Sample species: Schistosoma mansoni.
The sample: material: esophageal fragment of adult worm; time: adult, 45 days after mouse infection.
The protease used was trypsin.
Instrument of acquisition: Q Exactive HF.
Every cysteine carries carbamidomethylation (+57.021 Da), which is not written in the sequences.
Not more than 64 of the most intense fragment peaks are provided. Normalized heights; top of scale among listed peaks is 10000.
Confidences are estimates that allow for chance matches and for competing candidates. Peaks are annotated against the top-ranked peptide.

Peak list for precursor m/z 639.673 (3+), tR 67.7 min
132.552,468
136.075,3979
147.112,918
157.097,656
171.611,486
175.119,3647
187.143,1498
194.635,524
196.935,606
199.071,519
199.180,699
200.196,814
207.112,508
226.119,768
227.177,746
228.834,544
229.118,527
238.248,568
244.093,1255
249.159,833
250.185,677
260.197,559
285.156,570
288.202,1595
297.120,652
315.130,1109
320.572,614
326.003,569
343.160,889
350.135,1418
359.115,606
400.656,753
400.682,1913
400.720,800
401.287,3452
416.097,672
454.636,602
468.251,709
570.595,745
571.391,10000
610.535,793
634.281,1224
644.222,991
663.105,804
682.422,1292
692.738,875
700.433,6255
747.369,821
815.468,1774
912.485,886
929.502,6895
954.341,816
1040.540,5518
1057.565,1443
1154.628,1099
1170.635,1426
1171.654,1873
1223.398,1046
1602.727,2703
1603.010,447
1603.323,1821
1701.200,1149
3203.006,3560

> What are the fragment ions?
immonium Y 136.075 | b2 157.097 | y1 175.119 | internal IL-CO 199.180 | internal IL 227.177 | internal QD 244.093 | b3 285.156 | y2 288.202 | internal QDA 315.130 | internal VQD 343.160 | internal DAY 350.135 | y3 401.287 | y5 571.391 | b6 634.281 | y6-H2O 682.422 | y6 700.433 | b7 747.369 | y7 815.468 | y8-NH3 912.485 | y8 929.502 | y9-NH3 1040.540 | y9 1057.565 | y10 1170.635

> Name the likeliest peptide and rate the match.
GVQDAYILQNDEGLILR - 0.99

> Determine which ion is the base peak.
The ion observed at m/z 571.391 is y5. It represents the last 5 residues (GLILR), charge 1+.

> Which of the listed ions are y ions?
y1, y2, y3, y5, y6, y7, y8, y9 and y10.

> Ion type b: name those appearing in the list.
b2, b3, b6 and b7.